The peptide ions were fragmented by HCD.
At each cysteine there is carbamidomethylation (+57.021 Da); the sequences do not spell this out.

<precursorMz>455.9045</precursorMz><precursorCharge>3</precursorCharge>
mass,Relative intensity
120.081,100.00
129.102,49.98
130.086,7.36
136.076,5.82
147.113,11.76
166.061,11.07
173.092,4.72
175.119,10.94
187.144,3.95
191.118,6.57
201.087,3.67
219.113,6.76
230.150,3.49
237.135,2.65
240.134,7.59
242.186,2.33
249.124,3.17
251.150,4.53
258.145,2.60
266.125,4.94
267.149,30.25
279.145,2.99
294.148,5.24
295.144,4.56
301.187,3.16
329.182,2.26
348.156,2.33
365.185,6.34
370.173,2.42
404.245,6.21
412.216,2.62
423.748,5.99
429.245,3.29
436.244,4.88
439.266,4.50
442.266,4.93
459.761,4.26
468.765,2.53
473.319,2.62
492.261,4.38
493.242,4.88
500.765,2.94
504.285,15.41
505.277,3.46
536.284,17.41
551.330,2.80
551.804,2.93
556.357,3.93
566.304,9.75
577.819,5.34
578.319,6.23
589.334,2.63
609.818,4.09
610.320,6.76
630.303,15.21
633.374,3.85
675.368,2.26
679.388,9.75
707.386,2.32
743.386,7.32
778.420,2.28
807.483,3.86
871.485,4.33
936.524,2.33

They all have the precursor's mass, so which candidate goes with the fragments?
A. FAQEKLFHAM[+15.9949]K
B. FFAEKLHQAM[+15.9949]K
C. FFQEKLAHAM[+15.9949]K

Answer: B
Matching the b and y ions to the spectrum gives 5 for A, 12 for B and 6 for C.

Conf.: 99%
Annotation:
147.113,y1
294.148,y2
365.185,y3
493.242,y4
630.303,y5
743.386,y6
871.485,y7
436.244,y7++
500.765,y8++
536.284,y9++
609.818,y10++
295.144,b2
129.102,y1-H2O
130.086,y1-NH3
230.150,y2-CH4SO
301.187,y3-CH4SO
348.156,y3-NH3
429.245,y4-CH4SO
566.304,y5-CH4SO
679.388,y6-CH4SO
807.483,y7-CH4SO
404.245,y7-CH4SO++
936.524,y8-CH4SO
468.765,y8-CH4SO++
504.285,y9-CH4SO++
577.819,y10-CH4SO++
492.261,b8-H2O++
267.149,a2
173.092,AE-CO internal
191.118,FA-CO internal
201.087,AE internal
219.113,FA internal
240.134,EK-H2O internal
242.186,KL internal
251.150,LH internal
258.145,EK internal
266.125,HQ internal
329.182,AEK internal
442.266,AEKL internal
120.081,F immonium
578.319,y10-CH4SO++ M+1